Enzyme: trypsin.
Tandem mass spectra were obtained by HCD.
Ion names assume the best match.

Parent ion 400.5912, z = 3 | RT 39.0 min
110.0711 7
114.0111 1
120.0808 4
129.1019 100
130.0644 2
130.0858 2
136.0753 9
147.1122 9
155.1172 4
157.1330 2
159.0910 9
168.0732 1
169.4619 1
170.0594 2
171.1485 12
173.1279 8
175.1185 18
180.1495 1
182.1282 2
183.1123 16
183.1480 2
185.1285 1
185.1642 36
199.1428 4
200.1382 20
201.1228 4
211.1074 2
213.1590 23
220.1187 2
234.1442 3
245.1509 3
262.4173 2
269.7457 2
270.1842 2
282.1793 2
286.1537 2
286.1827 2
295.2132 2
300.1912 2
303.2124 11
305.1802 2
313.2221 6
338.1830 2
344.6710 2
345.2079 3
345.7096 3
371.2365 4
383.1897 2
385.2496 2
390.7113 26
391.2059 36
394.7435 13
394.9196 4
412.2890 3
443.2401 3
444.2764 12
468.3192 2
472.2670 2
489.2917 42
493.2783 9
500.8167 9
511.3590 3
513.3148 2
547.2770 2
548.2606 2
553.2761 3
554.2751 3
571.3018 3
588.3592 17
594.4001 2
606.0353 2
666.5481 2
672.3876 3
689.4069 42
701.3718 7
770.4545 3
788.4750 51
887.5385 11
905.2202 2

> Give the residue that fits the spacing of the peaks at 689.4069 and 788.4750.
The distance between the peaks is 99.0681, which fits the residue mass of valine (V), 99.0684.

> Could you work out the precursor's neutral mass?
The neutral mass is 1198.752 Da, from (m/z − 1.00728) × 3.

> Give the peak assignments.
y1 175.1185 | y2 303.2124 | y3 489.2917 | y3++ 245.1509 | y4 588.3592 | y5 689.4069 | y5++ 345.2079 | y6 788.4750 | y6++ 394.7435 | y7 887.5385 | y7++ 444.2764 | y8++ 500.8167 | b2 200.1382 | b3 313.2221 | b4 412.2890 | b5 511.3590 | y2-NH3 286.1827 | y3-NH3 472.2670 | b2-H2O 182.1282 | b2-NH3 183.1123 | b3-H2O 295.2132 | b6-H2O 594.4001 | parent-NH3+++ 394.9196 | internal VV-CO 171.1485 | internal VT-CO 173.1279 | internal IV-CO 185.1642 | internal VV 199.1428 | internal VT 201.1228 | internal IV 213.1590 | internal VVT-H2O 282.1793 | internal VW 286.1537 | internal VVT 300.1912 | imm(W) 159.0910

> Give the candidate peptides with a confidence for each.
AKIVVTVWKR (0.99)

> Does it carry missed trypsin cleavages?
The chain stayed uncut after K2 and K9, which makes 2.

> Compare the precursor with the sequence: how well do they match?
Against the calculated m/z of 400.5923, the error is -2.7 ppm.